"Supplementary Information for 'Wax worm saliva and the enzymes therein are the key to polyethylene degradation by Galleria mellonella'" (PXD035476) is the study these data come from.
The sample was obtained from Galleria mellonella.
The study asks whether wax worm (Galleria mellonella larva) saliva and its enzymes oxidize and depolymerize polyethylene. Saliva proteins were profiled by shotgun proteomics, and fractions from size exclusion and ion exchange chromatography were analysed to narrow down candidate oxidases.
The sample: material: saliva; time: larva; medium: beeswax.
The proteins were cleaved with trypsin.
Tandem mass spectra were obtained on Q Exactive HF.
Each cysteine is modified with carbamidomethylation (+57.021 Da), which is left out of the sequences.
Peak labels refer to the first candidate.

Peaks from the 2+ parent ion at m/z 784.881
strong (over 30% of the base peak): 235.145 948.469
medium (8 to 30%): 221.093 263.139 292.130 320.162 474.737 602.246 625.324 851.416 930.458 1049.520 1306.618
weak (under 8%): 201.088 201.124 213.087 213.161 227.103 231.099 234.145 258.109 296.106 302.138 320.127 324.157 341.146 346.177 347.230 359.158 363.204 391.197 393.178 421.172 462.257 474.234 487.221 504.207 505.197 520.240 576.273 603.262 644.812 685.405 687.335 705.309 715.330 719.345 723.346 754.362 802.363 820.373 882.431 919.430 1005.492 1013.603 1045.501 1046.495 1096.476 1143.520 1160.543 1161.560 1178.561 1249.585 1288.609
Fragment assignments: y2 234.145, y3 347.230, y4 462.257, y5 625.324, y6 754.362, y7 851.416, y8 948.469, y8^2 474.737, y9 1049.520, y10 1178.561, y11 1249.585, y12 1306.618, b2 263.139, b3 320.162, b4 391.197, b5 520.240, y8-18 930.458, y10-18 1160.543, y12-18 1288.609, y12-18^2 644.812, a2 235.145, a4 363.204, internal AE 201.088, internal LS 201.124, internal ET-18 213.087, internal YG 221.093, internal PE 227.103, internal ET 231.099, internal GAE 258.109, internal YGA 292.130, internal AET 302.138, internal PPE 324.157, internal GAET 359.158, internal YGAE 421.172, internal PPEY 487.221, internal PEYD 505.197, internal PPEYD 602.246, internal PEYDLS 705.309, internal PPEYDL 715.330
Peptide call: VYGAETPPEYDLSK
P(correct): 99%
Calculated monoisotopic mass: 1567.7406 Da; Backbone bonds with an ion: 11 of 13; From protein: Lipase 3-like (LOC113510451, A0A6J1W9E7); Organism: Galleria mellonella; Stretches of unproven order: V1-Y2, S13-K14